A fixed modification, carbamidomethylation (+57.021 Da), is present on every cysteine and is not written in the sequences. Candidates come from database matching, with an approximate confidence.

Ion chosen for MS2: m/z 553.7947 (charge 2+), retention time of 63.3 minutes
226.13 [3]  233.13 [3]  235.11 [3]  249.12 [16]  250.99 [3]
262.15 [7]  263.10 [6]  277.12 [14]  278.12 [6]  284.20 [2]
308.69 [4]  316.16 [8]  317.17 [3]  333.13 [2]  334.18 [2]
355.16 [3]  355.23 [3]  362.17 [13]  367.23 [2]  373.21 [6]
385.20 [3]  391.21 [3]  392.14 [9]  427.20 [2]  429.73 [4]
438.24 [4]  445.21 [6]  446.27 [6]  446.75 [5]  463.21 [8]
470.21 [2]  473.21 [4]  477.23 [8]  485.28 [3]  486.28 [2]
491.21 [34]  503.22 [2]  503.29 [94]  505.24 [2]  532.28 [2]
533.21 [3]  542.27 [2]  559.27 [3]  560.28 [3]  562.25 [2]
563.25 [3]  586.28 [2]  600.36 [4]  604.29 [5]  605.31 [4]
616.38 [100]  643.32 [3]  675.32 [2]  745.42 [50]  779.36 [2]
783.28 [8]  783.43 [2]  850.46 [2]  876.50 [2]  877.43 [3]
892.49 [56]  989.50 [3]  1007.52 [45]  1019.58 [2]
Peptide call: VDFELGLASR
Confidence in the match: firm, 99%
Alternatives: none found
Modifications: none
Calculated monoisotopic mass: 1105.5768 Da
Precursor error: -1.7 ppm
Matched intensity: 79%
From protein: SusC-like TonB-dependent receptor (Fjoh_4671, A5FAV4)
Residues whose order the peaks leave open: L7-A8, S9-R10
Peaks accounted for:
226.13 [3][n/a]  233.13 [3][n/a]  235.11 [3][n/a]  249.12 [16][int(FE-CO)]  250.99 [3][n/a]
262.15 [7][y(2)]  263.10 [6][n/a]  277.12 [14][int(FE)]  278.12 [6][n/a]  284.20 [2][int(LGL)]
308.69 [4][y(6)(2+)]  316.16 [8][y(3)-NH3]  317.17 [3][n/a]  333.13 [2][n/a]  334.18 [2][a(3)]
355.16 [3][n/a]  355.23 [3][int(LGLA)]  362.17 [13][b(3)]  367.23 [2][n/a]  373.21 [6][y(7)(2+)]
385.20 [3][n/a]  391.21 [3][n/a]  392.14 [9][int(DFE)]  427.20 [2][n/a]  429.73 [4][n/a]
438.24 [4][n/a]  445.21 [6][n/a]  446.27 [6][y(4)]  446.75 [5][y(8)(2+)]  463.21 [8][n/a]
470.21 [2][n/a]  473.21 [4][b(4)-H2O]  477.23 [8][n/a]  485.28 [3][y(5)-H2O]  486.28 [2][n/a]
491.21 [34][b(4)]  503.22 [2][n/a]  503.29 [94][y(5)]  505.24 [2][n/a]  532.28 [2][n/a]
533.21 [3][n/a]  542.27 [2][n/a]  559.27 [3][n/a]  560.28 [3][n/a]  562.25 [2][n/a]
563.25 [3][n/a]  586.28 [2][b(5)-H2O]  600.36 [4][n/a]  604.29 [5][b(5)]  605.31 [4][n/a]
616.38 [100][y(6)]  643.32 [3][b(6)-H2O]  675.32 [2][n/a]  745.42 [50][y(7)]  779.36 [2][n/a]
783.28 [8][n/a]  783.43 [2][n/a]  850.46 [2][n/a]  876.50 [2][n/a]  877.43 [3][n/a]
892.49 [56][y(8)]  989.50 [3][y(9)-H2O]  1007.52 [45][y(9)]  1019.58 [2][n/a]

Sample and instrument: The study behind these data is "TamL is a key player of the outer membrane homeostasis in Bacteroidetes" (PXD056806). Organism: Flavobacterium johnsoniae. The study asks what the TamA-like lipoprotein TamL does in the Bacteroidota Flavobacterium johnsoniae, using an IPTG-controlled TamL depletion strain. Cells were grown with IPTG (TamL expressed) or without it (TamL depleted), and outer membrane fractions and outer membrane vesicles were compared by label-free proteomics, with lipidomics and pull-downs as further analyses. Sample details: medium: CYE medium. Digestion enzyme: trypsin. Instrument of acquisition: timsTOF Pro.